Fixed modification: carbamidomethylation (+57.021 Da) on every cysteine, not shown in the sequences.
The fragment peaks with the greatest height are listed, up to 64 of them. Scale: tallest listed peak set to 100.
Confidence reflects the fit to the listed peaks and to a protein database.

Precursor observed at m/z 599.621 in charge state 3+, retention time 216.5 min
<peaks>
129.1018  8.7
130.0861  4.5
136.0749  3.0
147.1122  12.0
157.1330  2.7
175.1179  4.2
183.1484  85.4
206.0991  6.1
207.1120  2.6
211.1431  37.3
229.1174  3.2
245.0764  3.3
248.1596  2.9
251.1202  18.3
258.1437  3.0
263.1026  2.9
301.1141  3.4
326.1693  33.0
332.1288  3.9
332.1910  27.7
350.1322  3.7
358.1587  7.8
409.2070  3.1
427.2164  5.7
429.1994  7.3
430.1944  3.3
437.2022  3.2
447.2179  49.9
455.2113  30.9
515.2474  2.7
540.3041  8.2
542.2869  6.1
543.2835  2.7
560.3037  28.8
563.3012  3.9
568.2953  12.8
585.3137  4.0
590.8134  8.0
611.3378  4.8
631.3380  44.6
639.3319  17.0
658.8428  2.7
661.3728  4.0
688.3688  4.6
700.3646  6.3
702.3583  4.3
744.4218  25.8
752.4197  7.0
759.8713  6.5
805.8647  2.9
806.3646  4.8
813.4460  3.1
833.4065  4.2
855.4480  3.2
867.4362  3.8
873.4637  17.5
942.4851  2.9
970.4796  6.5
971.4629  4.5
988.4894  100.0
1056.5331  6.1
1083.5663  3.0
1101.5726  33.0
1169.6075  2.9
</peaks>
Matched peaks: 251.1202 -> a2 | 147.1122 -> y1 | 129.1018 -> y1-H2O | 759.8713 -> y13^2 | 700.3646 -> y6 | 1056.5331 -> y9 | 130.0861 -> y1-NH3 | 702.3583 -> y12^2 | 833.4065 -> y14^2 | 585.3137 -> y10^2 | 563.3012 -> y5 | 813.4460 -> y7 | 1169.6075 -> y10 | 942.4851 -> y8 | 248.1596 -> y2 | 658.8428 -> y11^2
Proposed peptide: MFDSFLNELHSDITK
Confidence in the match: 0.90
Elemental formula: C80H121N19O26S; Matched intensity: 12%; Cleavages seen: 12 of 14; Stretches of unproven order: S11-I13

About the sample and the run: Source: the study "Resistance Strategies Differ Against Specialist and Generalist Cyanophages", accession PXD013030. Experimental condition: organism: Synechococcus; treatment: cyanophage infection. The protein sample was treated with trypsin for digestion. Acquisition: HCD on Q Exactive.